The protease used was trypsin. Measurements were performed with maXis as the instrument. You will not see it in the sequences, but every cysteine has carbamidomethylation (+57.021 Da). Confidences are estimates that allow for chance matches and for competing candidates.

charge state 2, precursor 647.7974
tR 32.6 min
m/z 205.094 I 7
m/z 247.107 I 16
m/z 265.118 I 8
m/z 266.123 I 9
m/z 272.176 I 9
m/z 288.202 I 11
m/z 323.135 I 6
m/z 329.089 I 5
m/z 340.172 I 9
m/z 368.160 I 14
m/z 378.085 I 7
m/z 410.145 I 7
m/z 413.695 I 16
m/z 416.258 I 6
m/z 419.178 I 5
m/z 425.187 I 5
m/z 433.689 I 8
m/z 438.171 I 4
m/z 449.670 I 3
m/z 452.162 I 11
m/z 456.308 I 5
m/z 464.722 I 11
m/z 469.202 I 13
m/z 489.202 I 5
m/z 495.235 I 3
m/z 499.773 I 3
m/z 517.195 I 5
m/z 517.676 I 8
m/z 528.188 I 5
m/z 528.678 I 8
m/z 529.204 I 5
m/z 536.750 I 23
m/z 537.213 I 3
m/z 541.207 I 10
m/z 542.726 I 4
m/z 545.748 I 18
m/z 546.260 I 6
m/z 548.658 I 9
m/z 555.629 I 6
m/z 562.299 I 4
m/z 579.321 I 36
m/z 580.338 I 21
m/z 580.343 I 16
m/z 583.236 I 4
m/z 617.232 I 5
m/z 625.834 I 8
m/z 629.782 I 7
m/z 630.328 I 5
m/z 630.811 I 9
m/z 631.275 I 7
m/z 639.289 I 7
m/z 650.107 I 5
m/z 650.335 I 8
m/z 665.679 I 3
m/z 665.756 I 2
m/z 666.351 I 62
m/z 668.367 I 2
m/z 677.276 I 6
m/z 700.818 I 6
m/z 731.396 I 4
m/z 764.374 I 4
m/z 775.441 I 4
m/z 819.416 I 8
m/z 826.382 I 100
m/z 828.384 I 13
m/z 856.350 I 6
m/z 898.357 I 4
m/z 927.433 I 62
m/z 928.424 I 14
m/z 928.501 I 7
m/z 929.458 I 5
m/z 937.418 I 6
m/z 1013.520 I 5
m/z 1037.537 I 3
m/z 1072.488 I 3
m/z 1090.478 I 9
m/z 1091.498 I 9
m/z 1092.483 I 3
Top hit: GFYTCSYQLR, probability 0.99
Mass error: -0.7 ppm | Intensity explained: 53% | Backbone bonds with an ion: 7 of 9 | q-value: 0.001 | Neutral mass: 1293.580 Da | Residues whose order the peaks leave open: G1-F2, L9-R10
Fragment ions:
mz,ion
288.202,y2
416.258,y3
579.321,y4
666.351,y5
826.382,y6
413.695,y6^2
927.433,y7
1090.478,y8
545.748,y8^2
205.094,b2
368.160,b3
469.202,b4
562.299,y4-NH3
1072.488,y8-H2O
536.750,y8-H2O^2
340.172,a3
639.289,precursor-NH3^2
247.107,YT-H2O internal
265.118,YT internal